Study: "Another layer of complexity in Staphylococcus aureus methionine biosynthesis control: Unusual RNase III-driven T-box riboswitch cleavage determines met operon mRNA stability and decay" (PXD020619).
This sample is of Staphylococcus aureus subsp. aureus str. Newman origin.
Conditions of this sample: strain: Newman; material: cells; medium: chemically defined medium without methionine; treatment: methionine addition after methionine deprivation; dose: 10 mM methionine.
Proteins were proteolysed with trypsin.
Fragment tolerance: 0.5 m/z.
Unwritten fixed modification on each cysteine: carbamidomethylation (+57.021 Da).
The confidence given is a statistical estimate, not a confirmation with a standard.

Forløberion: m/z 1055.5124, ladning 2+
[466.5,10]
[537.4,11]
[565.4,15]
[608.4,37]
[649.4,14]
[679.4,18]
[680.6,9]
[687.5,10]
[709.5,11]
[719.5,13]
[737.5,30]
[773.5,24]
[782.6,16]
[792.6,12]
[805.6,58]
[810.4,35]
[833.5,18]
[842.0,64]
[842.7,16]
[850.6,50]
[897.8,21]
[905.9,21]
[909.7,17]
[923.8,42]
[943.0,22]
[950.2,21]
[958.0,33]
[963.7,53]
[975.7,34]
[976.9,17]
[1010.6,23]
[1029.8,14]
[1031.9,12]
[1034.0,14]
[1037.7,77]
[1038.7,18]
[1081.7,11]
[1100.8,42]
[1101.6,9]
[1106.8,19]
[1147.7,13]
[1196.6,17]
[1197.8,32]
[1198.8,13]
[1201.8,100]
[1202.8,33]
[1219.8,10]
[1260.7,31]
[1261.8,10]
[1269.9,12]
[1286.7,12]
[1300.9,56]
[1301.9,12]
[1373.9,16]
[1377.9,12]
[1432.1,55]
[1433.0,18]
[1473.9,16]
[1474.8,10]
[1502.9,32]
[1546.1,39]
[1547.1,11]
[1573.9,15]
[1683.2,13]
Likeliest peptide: TYYHNMVTHLLEAAYQR
Est. probability: 99%
Molecular formula: C95H140N26O27S; Error: +0.0 ppm; Intensity explained: 61%; Bonds covered: 13 of 16; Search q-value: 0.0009; Protein: Oligopeptidase F (pepF, A0A0H3KGB8); Location: 450-466; Species: Staphylococcus aureus
Ion assignments: y3+ (466.5); y4+ (537.4); b4+ (565.4); y5+ (608.4); b5+ (679.4); b11++ (687.5); y6-H2O+ (719.5); y6+ (737.5); y13++ (773.5); b6-H2O+ (792.6); b6+ (810.4); y14++ (842.0); y7+ (850.6); b7+ (909.7); y15++ (923.8); y8+ (963.7); b8+ (1010.6); y9+ (1100.8); y9+ isotope (1101.6); b9+ (1147.7); y10+ (1201.8); y10+ isotope (1202.8); b10+ (1260.7); b10+ isotope (1261.8); y11+ (1300.9); y11+ isotope (1301.9); b11+ (1373.9); y12+ (1432.1); y12+ isotope (1433.0); b12+ (1502.9); y13+ (1546.1); y13+ isotope (1547.1); b13+ (1573.9)